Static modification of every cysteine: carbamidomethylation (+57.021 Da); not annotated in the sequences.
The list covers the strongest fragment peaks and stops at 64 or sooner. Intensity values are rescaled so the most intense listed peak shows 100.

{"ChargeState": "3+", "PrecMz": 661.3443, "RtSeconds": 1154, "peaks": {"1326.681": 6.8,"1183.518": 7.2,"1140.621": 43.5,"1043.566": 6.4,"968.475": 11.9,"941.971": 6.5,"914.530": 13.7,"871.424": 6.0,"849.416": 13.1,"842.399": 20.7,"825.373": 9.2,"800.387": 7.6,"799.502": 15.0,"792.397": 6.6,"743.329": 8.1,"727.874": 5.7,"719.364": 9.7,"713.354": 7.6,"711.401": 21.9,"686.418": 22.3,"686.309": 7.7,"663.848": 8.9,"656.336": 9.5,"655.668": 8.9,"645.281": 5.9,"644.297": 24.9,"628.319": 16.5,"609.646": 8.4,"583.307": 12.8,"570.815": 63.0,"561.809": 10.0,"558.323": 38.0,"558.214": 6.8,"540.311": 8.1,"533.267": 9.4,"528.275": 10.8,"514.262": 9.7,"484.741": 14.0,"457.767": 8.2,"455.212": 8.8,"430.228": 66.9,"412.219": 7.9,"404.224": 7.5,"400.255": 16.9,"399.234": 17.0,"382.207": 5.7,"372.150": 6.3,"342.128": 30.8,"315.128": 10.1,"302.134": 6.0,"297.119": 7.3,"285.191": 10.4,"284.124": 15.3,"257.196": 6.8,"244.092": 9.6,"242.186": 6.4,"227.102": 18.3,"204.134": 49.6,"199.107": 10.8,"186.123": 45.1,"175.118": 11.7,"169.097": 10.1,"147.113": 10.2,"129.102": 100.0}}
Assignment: VGKNEQGEPEDLKKPEGK (99%)
Modified residues: none
Elemental formula: C84H140N24O31
Error: -0.3 ppm
Share of listed intensity explained: 85%
Backbone bonds with an ion: 15 of 17
From protein: E3 ubiquitin-protein ligase RNF213 (RNF213, Q63HN8)
Observed mass: 1981.011 Da
Identified fragments:
129.102	a2
430.228	y4
570.815	y10++
204.134	y2
186.123	y2-H2O
1140.621	y10
558.323	y5
342.128	PED internal
686.418	y6
711.401	PEDLKK internal
842.399	b8
227.102	EP internal
399.234	b4
400.255	y7++
628.319	y17+++
284.124	GEP internal
799.502	y7
914.530	y8
849.416	y15++
583.307	PEDLK internal
528.275	b5
199.107	EP-CO internal
285.191	b3
147.113	y1
315.128	EQG internal
561.809	y10-H2O++
719.364	y13-NH3++
244.092	NE internal
656.336	b6
825.373	b8-NH3
663.848	y12++
655.668	precursor-NH3+++
455.212	PEDL internal
457.767	y8++
540.311	y5-H2O
412.219	y4-H2O
713.354	b7
297.119	EQG-H2O internal
1183.518	b11
257.196	a3
1326.681	y12
792.397	y14++
941.971	y17++
1043.566	y9
242.186	LK internal
372.150	NEQ internal
727.874	y13++
382.207	b4-NH3

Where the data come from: The sample material stems from Homo sapiens. Sample details: clinical group: histologically normal; time: adult; material: CD8+ T cells; extract: basic reversed-phase peptide fractionation; method: basic reversed-phase fractionation, LTQ Orbitrap Elite; fraction: 12. The sample was digested using trypsin. Fragmentation type: HCD.